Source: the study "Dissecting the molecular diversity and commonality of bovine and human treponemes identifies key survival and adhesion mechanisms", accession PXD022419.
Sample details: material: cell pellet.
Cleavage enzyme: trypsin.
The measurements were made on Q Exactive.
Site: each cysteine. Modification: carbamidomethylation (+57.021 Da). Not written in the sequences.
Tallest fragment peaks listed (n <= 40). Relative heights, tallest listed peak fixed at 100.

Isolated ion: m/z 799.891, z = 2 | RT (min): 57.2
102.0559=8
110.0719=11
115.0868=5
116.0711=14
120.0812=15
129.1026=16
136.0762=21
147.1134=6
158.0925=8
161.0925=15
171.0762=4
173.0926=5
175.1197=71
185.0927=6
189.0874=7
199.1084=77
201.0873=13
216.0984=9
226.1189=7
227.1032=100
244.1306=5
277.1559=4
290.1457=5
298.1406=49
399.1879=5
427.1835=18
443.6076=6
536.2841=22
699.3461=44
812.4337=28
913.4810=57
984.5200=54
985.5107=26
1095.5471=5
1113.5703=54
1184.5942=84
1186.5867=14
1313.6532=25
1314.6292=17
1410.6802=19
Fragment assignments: 102.0559 is immonium E; 120.0812 is immonium F; 136.0762 is immonium Y; 158.0925 is y1-NH3; 161.0925 is a2; 171.0762 is b2-H2O; 173.0926 is AT internal; 175.1197 is y1; 185.0927 is SP internal; 189.0874 is b2; 199.1084 is PE-CO internal; 201.0873 is EA internal; 227.1032 is PE internal; 277.1559 is LY internal; 290.1457 is y2; 298.1406 is PEA internal; 427.1835 is PEAE internal; 536.2841 is y4; 699.3461 is y5; 812.4337 is y6; 913.4810 is y7; 984.5200 is y8; 1095.5471 is y9-H2O; 1113.5703 is y9; 1184.5942 is y10; 1313.6532 is y11; 1410.6802 is y12
Suggested sequence: TSPEAEATLYFVDR (0.99)
Modified residues: none | Calculated monoisotopic mass: 1597.7624 Da | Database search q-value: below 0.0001 | Protein: FecR protein domain-containing protein (HMPREF9195_01861, A0AA87TEE5) | Residues: 90-103 | Neutral mass: 1597.767 Da | Residues whose order the peaks leave open: T1-S2, F11-V12